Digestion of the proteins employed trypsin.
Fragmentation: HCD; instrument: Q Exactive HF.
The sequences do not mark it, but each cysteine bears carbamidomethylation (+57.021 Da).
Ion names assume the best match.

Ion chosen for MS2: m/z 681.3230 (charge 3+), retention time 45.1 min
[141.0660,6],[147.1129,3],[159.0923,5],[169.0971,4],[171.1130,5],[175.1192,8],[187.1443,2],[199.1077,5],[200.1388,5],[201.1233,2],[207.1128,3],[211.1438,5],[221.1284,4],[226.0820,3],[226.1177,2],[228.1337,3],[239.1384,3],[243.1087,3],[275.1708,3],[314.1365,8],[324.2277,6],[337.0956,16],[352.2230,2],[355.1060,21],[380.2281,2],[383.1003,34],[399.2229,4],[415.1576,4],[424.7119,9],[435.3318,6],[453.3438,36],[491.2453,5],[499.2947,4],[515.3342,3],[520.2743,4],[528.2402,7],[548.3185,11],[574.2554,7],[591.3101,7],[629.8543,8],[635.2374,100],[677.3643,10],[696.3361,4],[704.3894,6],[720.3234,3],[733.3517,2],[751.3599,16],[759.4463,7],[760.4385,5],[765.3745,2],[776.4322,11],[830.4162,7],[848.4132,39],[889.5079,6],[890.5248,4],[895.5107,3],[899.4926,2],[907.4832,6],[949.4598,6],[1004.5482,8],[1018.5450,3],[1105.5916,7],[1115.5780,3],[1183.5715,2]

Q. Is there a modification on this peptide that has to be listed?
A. No modification to report.

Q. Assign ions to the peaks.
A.
| m/z | ion |
|---|---|
| 147.1129 | y1 |
| 275.1708 | y3 |
| 491.2453 | y5 |
| 751.3599 | y7 |
| 848.4132 | y8 |
| 424.7119 | y8^2 |
| 949.4598 | y9 |
| 1183.5715 | y11 |
| 243.1087 | b2 |
| 415.1576 | b4 |
| 528.2402 | b5 |
| 696.3361 | b7 |
| 200.1388 | y2-H2O |
| 201.1233 | y2-NH3 |
| 733.3517 | y7-H2O |
| 226.0820 | b2-NH3 |

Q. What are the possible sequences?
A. NQGDLPAYSFTPPYTDGAK (0.99)

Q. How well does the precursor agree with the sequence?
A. The m/z should be 681.3216 in theory, so the error is +2.1 ppm.

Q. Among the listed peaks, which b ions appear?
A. b2, b4, b5 and b7.

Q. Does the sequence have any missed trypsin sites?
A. Zero missed sites.

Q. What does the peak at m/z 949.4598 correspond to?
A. m/z: 949.4598 | Ion: y9 | Description: the last 9 residues (TPPYTDGAK), charge 1+